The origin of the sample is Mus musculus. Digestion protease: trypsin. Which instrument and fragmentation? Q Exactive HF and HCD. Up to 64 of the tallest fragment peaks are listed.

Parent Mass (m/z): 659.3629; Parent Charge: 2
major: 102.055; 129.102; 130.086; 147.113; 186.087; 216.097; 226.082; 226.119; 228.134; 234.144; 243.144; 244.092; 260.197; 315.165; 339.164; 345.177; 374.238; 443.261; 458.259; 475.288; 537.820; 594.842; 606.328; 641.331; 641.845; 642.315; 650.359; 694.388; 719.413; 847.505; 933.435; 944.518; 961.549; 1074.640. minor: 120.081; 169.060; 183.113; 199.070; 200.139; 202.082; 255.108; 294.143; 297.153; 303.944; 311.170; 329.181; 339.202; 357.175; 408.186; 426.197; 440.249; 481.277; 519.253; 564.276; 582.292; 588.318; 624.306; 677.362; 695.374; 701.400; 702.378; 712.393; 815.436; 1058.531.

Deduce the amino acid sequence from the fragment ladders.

The precursor has m/z 659.3629 and charge 2+, which gives a neutral mass of 1316.711 Da.

Starting from water plus a proton (19.018), the y series reads from the C-terminus:
y1 147.113: +128.095 = K
y2 260.197: +113.084 = L/I
y3 374.238: +114.041 = N
y4 475.288: +101.050 = T
y5 606.328: +131.040 = M
y6 719.413: +113.085 = L/I
y7 847.505: +128.092 = K
y8 961.549: +114.044 = N
y9 1074.640: +113.091 = L/I
Subtracting the last y ion from MH+: 243.08 = a gap that fits D + Q, or E + N (order open)

b ladder, read from the N-terminal end, beginning with a proton (1.007):
b2 244.092: +243.085 = a gap that fits D + Q, or E + N, or G + W (order open)
b3 357.175: +113.083 = L/I
b? 712.393: +355.218 = a gap that this step does not resolve
b? 1058.531: +346.138 = a gap that this step does not resolve
End of the b ladder to MH+ - H2O: 241.18 = a gap that fits K + L/I (order open)

Together the steps give (243.085 Da)LNKLMTNLK, with each open stretch written as its mass. I and L are not distinguished.

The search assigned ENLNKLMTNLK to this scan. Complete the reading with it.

243.085 Da is EN, whose residues add up to 243.086.
The whole peptide comes to 1316.712 Da, against 1316.711 measured.

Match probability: 99%
Fragment annotation: y6 719.413 | y1-H2O 129.102 | prec-H2O^2+ 650.359 | b2 244.092 | y5 606.328 | y1 147.113 | y8 961.549 | y4 475.288 | y7 847.505 | b2-H2O 226.082 | y1-NH3 130.086 | y2 260.197 | b6-H2O 694.388 | int NK 243.144 | a2 216.097 | a1 102.055 | y8-NH3 944.518 | y4-NH3 458.259 | y9 1074.640 | b3-H2O 339.164 | int NL 228.134 | y3 374.238 | y10^2+ 594.842 | y9^2+ 537.820 | b6 712.393 | int NL-CO 200.139 | b9 1058.531 | b3 357.175 | y6-H2O 701.400 | a3 329.181 | y6-NH3 702.378 | y5-H2O 588.318 | b6-NH3 695.374 | y8^2+ 481.277 | b5-NH3 582.292